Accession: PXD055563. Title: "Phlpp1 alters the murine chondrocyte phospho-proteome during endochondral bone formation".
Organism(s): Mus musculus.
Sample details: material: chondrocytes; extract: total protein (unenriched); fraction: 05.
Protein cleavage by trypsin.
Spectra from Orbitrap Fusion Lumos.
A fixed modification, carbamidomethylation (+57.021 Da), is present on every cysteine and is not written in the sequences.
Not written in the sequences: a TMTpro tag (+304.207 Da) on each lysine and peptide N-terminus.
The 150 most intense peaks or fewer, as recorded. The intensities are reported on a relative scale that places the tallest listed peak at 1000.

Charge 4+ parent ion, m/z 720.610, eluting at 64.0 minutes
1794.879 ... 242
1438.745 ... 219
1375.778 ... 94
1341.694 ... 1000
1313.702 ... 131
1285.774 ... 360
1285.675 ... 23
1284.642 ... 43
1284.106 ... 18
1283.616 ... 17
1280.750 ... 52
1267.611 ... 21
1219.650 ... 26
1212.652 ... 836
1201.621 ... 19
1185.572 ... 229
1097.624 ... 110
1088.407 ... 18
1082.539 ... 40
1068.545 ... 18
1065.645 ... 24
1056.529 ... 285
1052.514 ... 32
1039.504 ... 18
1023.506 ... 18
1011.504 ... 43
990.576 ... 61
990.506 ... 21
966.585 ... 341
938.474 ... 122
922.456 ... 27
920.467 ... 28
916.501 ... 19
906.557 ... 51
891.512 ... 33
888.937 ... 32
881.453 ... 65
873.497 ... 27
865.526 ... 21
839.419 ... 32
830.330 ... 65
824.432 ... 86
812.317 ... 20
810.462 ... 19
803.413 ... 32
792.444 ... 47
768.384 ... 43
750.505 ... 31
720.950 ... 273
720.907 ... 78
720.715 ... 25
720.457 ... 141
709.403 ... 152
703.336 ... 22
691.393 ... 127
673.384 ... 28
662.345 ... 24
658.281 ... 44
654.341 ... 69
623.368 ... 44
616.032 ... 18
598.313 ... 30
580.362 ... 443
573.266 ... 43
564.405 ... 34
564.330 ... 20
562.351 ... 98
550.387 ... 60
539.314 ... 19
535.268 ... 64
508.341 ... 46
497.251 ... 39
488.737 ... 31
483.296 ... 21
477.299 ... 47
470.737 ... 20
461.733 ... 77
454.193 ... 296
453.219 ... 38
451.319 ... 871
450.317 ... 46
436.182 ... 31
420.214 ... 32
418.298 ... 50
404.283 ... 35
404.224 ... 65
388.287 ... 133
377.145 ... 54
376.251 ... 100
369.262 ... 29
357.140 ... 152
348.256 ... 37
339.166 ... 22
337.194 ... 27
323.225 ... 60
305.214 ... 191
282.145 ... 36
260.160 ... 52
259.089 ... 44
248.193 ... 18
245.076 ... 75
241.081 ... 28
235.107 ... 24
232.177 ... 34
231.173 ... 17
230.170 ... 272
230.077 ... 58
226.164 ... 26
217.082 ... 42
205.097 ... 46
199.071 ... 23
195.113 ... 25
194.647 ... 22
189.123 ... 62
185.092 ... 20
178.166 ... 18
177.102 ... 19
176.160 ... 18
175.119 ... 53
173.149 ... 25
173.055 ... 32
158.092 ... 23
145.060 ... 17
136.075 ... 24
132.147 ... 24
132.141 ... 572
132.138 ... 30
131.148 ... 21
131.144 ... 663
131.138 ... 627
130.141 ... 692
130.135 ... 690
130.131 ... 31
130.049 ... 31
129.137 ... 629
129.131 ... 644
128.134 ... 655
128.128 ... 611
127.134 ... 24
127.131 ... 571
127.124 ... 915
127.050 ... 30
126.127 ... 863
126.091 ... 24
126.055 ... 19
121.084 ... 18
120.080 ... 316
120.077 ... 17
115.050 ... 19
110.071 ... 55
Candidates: {"KNDMDEPPSGDFGGDEEK": 0.99}
Elemental formula: C104[13C]21H194N24[15N]6O44S | Monoisotopic mass: 2878.4113 Da | Share of listed intensity explained: 76% | Backbone bonds with an ion: 13 of 17 | Stretches of unproven order: N2-D3, P8-D11
Explained peaks:
115.050 int(GG)
120.080 imm F
121.084 imm F 13C
126.127 tag reporter
127.050 int(SG-H2O)
127.124 tag reporter
127.131 tag reporter
127.134 tag reporter
128.128 tag reporter
128.134 tag reporter
129.131 tag reporter
129.137 tag reporter
130.131 tag reporter
130.135 tag reporter
130.141 tag reporter
131.138 tag reporter
131.144 tag reporter
131.148 tag reporter
132.138 tag reporter
132.141 tag reporter
132.147 tag reporter
145.060 int(SG)
173.055 int(GD)
177.102 int(FG-CO)
185.092 int(PS)
195.113 int(PP)
205.097 int(FG)
217.082 int(DE-CO)
226.164 y1++
230.077 int(ND)
245.076 int(DE)
282.145 int(PPS)
305.214 tag ion
339.166 int(PPSG)
357.140 int(PSGD)
369.262 b1++
377.145 int(GDFG)
451.319 y1
454.193 int(PPSGD)
562.351 y2-H2O
580.362 y2
598.313 b5-NH3++
662.345 b6-H2O++
691.393 y3-H2O
709.403 y3
803.413 b9-NH3++
824.432 y4
881.453 y5
888.937 b11-H2O++
920.467 y6-H2O
938.474 y6
966.585 b3
1097.624 b4
1212.652 b5
1313.702 a6
1341.694 b6
1438.745 b7
1794.879 b11